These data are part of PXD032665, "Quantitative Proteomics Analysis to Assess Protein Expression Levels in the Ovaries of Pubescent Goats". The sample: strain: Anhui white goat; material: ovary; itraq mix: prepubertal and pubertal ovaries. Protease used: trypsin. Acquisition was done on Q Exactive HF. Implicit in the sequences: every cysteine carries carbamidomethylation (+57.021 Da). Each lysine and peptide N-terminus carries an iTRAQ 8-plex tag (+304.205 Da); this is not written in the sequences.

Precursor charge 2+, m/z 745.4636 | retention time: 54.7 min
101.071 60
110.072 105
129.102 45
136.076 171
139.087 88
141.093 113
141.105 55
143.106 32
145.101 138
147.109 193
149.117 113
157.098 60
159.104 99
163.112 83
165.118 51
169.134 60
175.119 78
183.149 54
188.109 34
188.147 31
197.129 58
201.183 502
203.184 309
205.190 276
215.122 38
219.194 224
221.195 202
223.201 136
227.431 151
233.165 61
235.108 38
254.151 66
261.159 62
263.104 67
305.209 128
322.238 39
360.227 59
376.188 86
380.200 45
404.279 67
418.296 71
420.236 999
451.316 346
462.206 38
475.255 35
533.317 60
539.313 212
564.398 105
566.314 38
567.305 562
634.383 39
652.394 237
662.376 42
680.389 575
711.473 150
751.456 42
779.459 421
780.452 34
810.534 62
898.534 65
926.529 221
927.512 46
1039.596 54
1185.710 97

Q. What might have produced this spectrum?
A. DFIVFLK
Match probability: 99%
Lower-ranked matches: none found

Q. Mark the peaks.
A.
m/z 233.17: int(FI-CO)
m/z 261.16: int(FI)
m/z 305.21: whole tag
m/z 360.23: int(FIV)
m/z 420.24: b1+
m/z 451.32: y1+
m/z 539.31: a2+
m/z 564.40: y2+
m/z 567.31: b2+
m/z 652.39: a3+
m/z 662.38: b3-H2O+
m/z 680.39: b3+
m/z 711.47: y3+
m/z 751.46: a4+
m/z 779.46: b4+
m/z 810.53: y4+
m/z 898.53: a5+
m/z 926.53: b5+
m/z 1039.60: b6+

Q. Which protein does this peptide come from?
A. Chromosome 2 open reading frame 76 (C2orf76, A0A452EZS7), residues 37 to 43.

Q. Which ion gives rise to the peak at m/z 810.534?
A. Identity of m/z 810.534: y4+ - the last 4 residues (VFLK), charge 1+.